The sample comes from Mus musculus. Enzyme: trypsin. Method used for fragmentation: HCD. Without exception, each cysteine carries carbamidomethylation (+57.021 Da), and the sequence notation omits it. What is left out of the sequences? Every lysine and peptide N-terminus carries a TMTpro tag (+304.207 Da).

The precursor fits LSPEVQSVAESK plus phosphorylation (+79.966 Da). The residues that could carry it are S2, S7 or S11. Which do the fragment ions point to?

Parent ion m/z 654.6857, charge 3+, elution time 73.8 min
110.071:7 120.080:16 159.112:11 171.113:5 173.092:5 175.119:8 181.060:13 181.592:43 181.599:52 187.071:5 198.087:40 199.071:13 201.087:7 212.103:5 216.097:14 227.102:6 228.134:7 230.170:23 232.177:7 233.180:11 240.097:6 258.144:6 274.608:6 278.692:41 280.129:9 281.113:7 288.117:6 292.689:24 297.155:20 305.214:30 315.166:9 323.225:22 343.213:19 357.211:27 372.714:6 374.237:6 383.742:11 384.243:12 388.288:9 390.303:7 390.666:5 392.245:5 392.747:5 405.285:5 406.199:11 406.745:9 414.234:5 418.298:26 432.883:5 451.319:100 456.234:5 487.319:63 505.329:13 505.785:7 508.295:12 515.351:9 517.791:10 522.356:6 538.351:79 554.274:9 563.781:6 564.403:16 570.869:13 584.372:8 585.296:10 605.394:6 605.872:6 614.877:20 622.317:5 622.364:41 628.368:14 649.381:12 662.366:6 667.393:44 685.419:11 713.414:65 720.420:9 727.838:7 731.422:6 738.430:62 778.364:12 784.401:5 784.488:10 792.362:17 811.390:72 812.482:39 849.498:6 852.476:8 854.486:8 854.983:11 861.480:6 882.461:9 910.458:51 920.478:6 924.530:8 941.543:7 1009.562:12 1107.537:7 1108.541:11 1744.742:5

Site assignment: S2 (LS[+79.9663]PEVQSVAESK). b2 at 585.296, b4 at 811.390 and b5 at 910.458 will fit S2 but will not fit S7. A fit to y2 at 538.351, y4 at 738.430 and b4 at 811.390 is obtained with S2 and not with S11.

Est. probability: 99%
Peak annotations: 451.319 = y1, 538.351 = y2, 811.390 = b4, 713.414 = b4-H3PO4, 487.319 = b2-H3PO4, 738.430 = y4, 910.458 = b5, 667.393 = y3, 198.087 = int(QS-H2O), 812.482 = b5-H3PO4, 305.214 = whole tag, 418.298 = b1, 297.155 = int(VQS-H2O), 216.097 = int(QS), 649.381 = y3-H2O, 585.296 = b2, 517.791 = y7-H2O++, 315.166 = int(VQS), 882.461 = a5, 720.420 = y4-H2O, 584.372 = b3-H3PO4, 924.530 = y6, 390.303 = a1, 228.134 = int(VQ), 201.087 = int(AE), 1107.537 = b7-H2O, 258.144 = int(SVA), 227.102 = int(PE), 288.117 = int(AES), 173.092 = int(AE-CO), 171.113 = int(VA), 414.234 = int(VQSV)